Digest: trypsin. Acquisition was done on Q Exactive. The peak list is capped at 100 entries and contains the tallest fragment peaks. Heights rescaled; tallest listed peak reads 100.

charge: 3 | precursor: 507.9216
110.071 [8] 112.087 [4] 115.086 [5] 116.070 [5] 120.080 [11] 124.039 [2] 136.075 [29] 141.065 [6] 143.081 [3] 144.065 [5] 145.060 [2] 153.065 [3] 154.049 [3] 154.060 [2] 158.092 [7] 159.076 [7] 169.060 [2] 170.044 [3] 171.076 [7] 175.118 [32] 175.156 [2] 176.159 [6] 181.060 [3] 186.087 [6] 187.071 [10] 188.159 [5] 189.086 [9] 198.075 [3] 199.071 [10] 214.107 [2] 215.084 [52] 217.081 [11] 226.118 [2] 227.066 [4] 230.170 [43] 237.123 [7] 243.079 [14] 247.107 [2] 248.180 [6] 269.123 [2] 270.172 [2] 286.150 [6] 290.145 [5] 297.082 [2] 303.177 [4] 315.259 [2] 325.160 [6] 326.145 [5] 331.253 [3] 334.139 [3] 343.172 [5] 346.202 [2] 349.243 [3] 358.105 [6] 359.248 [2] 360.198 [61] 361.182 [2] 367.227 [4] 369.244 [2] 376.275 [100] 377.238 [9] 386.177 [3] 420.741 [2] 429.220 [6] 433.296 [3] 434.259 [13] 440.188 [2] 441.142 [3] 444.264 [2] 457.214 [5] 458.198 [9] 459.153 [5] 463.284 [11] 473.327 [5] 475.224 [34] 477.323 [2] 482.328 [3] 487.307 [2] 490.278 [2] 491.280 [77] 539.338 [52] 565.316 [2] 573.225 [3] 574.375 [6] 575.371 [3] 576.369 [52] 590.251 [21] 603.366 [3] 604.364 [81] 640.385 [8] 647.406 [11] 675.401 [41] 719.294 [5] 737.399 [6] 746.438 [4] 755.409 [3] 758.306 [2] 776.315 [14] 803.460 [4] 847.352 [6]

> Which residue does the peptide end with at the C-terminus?
Residue: arginine (R).

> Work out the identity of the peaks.
112.087 -> Imm-R-NH3; 115.086 -> int(AA-CO); 120.080 -> Imm-F; 143.081 -> int(AA); 158.092 -> y1-NH3; 159.076 -> int(GE-CO); 169.060 -> int(GE-H2O); 175.118 -> y1; 186.087 -> int(GQ); 187.071 -> int(GE); 230.170 -> cleaved tag; 286.150 -> y2-NH3; 303.177 -> y2; 343.172 -> y3-NH3; 349.243 -> a1; 360.198 -> y3; 377.238 -> b1; 434.259 -> b2; 457.214 -> y4-H2O; 458.198 -> y4-NH3; 463.284 -> a3; 475.224 -> y4; 491.280 -> b3; 573.225 -> y5-NH3; 576.369 -> a4; 590.251 -> y5; 604.364 -> b4; 647.406 -> a5; 675.401 -> b5; 719.294 -> y6; 746.438 -> b6; 758.306 -> y7-H2O; 776.315 -> y7; 803.460 -> b7; 847.352 -> y8

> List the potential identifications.
- (+229.16)-FGGLAAGEDN(+0.98)GQR - almost certain

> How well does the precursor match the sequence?
m/z calculated: 507.9214. Resulting error: +0.5 ppm.

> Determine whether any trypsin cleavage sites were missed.
None.

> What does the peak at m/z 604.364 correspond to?
The peak at m/z 604.364 comes from b4, that is, the first 4 residues (FGGL), charge 1+.